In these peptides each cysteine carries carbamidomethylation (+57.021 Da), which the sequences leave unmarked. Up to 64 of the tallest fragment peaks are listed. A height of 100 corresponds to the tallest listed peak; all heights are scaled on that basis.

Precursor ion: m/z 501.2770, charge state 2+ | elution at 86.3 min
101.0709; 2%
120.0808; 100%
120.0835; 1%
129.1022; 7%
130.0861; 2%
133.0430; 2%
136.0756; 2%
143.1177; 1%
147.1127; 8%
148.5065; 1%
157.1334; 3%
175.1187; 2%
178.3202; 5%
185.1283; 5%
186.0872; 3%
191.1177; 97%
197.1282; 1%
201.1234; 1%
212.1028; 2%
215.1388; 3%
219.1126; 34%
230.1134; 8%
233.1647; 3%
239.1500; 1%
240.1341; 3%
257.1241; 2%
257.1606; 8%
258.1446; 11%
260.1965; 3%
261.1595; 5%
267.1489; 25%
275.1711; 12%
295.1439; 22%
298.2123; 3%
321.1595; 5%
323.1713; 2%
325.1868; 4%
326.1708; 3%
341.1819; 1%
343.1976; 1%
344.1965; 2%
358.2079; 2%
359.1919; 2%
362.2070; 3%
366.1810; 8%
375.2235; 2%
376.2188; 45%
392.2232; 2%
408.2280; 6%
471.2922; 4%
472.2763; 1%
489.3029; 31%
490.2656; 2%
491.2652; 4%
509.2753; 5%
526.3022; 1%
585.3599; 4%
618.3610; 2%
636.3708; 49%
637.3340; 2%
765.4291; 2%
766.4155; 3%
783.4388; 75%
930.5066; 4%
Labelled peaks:
ion	m/z
immonium Q	101.0709
immonium F	120.0808
y1-H2O	129.1022
y1-NH3	130.0861
y1	147.1127
a2	191.1177
int. IT-H2O	197.1282
int. TQ-H2O	212.1028
int. IT	215.1388
b2	219.1126
int. TQ	230.1134
int. FI-CO	233.1647
y2-H2O	257.1606
y2-NH3	258.1446
int. FI	261.1595
int. FF-CO	267.1489
y2	275.1711
int. FF	295.1439
int. ITQ-H2O	325.1868
int. ITQ	343.1976
int. FIT-H2O	344.1965
y3-H2O	358.2079
y3-NH3	359.1919
int. FIT	362.2070
b3	366.1810
y3	376.2188
y6++	392.2232
int. FFI	408.2280
y4-H2O	471.2922
y4-NH3	472.2763
y4	489.3029
int. FITQ	490.2656
int. FFIT	509.2753
y5-H2O	618.3610
y5	636.3708
y6-H2O	765.4291
y6-NH3	766.4155
y6	783.4388
y7	930.5066
Rank 1: AFFFITQK
Estimated confidence: near certain
Mods: none | Chemical formula: C51H72N10O11 | Calculated mass: 1000.5382 Da | Mass error: +1.2 ppm | Backbone bonds with an ion: 7 of 7 | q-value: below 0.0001

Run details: Conditions of this sample: organism: Homo sapiens; method: Orbitrap Fusion Lumos, trypsin digest, EThcD. Proteins were proteolysed with trypsin. Fragmentation: HCD.